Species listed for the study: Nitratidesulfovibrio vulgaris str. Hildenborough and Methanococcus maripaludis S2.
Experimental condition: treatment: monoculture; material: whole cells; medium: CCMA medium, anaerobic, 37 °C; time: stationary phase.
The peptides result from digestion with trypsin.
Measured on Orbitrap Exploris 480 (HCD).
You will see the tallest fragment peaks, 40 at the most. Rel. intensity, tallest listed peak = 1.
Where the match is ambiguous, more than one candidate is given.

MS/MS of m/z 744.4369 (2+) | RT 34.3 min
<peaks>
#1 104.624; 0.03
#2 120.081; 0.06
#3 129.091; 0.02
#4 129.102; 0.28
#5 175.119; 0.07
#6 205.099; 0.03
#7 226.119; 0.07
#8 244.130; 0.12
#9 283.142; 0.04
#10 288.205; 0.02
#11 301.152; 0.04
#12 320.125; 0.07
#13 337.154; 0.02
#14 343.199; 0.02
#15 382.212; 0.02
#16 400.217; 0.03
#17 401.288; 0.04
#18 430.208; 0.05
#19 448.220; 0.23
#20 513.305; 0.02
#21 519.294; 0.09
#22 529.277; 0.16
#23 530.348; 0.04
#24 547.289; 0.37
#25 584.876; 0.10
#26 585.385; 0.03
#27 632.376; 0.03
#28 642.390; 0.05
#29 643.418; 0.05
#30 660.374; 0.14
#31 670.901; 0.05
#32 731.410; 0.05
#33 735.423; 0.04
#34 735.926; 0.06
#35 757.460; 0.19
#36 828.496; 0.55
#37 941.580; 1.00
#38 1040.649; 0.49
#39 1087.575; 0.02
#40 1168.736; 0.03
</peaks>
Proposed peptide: FGDKVIANLELLR
Chance of being right: 0.99
Lower-ranked matches: n/a
Monoisotopic mass: 1486.8508 Da; Mass error: +5.7 ppm; Cleavages seen: 11 of 12; Protein's organism: Methanococcus maripaludis; Neutral mass: 1486.859 Da; Order taken from the database: L9-E10
Fragment annotation: y8 at 941.580, y7 at 828.496, y9 at 1040.649, b5 at 547.289, b4 at 448.220, y6 at 757.460, b5-18 at 529.277, b6 at 660.374, int. DK at 244.130, y10^2 at 584.876, a5 at 519.294, b3 at 320.125, y1 at 175.119, Imm-F at 120.081, precursor-17^2 at 735.926, b7 at 731.410, y5 at 643.418, b4-18 at 430.208, y12^2 at 670.901, y11^2 at 642.390, int. GDK at 301.152, y3 at 401.288, precursor-18^2 at 735.423, int. GDKV at 400.217, y10 at 1168.736, a6 at 632.376, b2 at 205.099, b10 at 1087.575, int. DKV at 343.199, y2 at 288.205, y4-17 at 513.305